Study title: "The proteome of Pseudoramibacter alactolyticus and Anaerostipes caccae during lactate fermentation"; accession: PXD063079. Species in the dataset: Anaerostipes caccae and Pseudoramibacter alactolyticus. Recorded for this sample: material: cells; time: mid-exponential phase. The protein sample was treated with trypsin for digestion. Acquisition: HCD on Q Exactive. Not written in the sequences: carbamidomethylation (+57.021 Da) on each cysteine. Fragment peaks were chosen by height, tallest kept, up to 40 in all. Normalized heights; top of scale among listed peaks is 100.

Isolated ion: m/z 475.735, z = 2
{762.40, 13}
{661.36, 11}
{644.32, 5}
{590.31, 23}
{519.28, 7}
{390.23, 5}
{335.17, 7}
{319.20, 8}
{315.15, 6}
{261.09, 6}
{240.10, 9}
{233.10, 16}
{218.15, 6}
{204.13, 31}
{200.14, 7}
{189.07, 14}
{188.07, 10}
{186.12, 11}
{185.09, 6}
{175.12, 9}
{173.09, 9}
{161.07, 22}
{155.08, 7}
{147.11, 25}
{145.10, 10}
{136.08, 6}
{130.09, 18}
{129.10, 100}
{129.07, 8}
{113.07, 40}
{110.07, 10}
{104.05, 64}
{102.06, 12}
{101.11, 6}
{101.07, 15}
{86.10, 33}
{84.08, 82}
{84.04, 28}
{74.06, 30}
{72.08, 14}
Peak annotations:
ion	m/z
imm T	74.06
imm E-H2O	84.04
imm K-NH3	84.08
imm K	101.11
imm E	102.06
imm M	104.05
y1-H2O	129.10
y1-NH3	130.09
y1	147.11
a2	161.07
b2	189.07
y2-H2O	200.14
y2	218.15
y3	319.20
y4	390.23
y5	519.28
y6	590.31
y7-NH3	644.32
y7	661.36
y8	762.40
Candidate peptides:
1) GMTAAEATAK [99%]
Elemental formula: C38H67N11O15S; Calculated monoisotopic mass: 949.4539 Da; Share of listed intensity explained: 65%; Bonds covered: 8 of 9; Protein's organism: Pseudoramibacter alactolyticus; Residues the ladder does not order: G1-M2